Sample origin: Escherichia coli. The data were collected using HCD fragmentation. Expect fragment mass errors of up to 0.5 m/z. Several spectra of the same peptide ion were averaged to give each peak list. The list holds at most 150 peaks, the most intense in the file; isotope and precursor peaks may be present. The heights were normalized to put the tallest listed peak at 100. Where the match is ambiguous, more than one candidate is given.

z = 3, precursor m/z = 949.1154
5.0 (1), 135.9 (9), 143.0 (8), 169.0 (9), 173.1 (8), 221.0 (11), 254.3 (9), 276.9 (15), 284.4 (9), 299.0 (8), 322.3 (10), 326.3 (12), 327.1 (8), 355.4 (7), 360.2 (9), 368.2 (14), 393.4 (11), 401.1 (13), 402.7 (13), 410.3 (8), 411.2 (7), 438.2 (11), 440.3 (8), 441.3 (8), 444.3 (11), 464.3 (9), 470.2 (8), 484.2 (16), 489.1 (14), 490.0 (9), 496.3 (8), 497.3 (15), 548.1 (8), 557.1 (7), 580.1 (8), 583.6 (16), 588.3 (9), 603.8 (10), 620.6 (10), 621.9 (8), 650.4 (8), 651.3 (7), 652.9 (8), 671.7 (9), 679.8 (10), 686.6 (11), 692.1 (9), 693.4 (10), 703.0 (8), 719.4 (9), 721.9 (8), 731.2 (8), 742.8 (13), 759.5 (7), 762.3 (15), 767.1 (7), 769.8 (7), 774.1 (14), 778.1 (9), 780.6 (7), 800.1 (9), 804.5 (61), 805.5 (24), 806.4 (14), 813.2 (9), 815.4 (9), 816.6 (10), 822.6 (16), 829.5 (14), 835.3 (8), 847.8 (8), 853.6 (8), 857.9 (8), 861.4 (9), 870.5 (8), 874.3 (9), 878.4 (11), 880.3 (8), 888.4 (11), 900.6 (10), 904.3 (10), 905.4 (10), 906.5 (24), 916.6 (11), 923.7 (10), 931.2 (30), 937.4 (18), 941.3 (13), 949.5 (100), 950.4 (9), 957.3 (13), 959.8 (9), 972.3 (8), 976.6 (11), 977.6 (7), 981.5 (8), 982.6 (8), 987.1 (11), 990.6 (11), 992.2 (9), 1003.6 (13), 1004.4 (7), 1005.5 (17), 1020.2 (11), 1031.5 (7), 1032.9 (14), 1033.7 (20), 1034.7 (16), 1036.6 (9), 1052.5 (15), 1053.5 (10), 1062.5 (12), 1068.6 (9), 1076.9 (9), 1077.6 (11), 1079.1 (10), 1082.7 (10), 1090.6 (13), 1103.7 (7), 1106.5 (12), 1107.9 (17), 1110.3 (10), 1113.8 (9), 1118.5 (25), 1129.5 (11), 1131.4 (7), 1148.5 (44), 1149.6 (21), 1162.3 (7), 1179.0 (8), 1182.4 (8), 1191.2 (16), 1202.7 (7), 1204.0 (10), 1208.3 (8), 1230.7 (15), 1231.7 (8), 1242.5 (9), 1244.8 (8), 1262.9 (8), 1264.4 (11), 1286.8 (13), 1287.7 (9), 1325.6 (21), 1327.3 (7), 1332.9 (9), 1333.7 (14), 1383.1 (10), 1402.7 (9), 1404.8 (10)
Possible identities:
1) GYFETIDSSLEEAAALDGATPWQAFR, confident, 99%
Modified residues: none
Chemical formula: C128H185N31O43
Intensity explained: 19%
Source protein: Maltose/maltodextrin transport system permease protein MalG (malG, P68183)
Stretches of unproven order: G1-Y2, T5-S9, L10-E11, E12-A13, A14-L16, P21-Q23, F25-R26
Fragment ions:
- y(6), 804.5
- y(10), 1148.5
- y(6) 13C, 805.5
- y(10) 13C, 1149.6
- y(9), 1033.7
- y(9) 13C, 1034.7
- b(4), 497.3
- b(3), 368.2
- y(8), 976.6
- b(2), 221.0
- y(3), 393.4
- y(2), 322.3
- b(6)-H2O or y(13)-H2O 2+, 693.4
- y(7), 905.4
- y(17) 2+, 923.7
- immonium Y, 135.9
- b(11), 1242.5
- b(13) 2+, 721.9
- b(24) 2+, 1262.9
- y(8) 13C, 977.6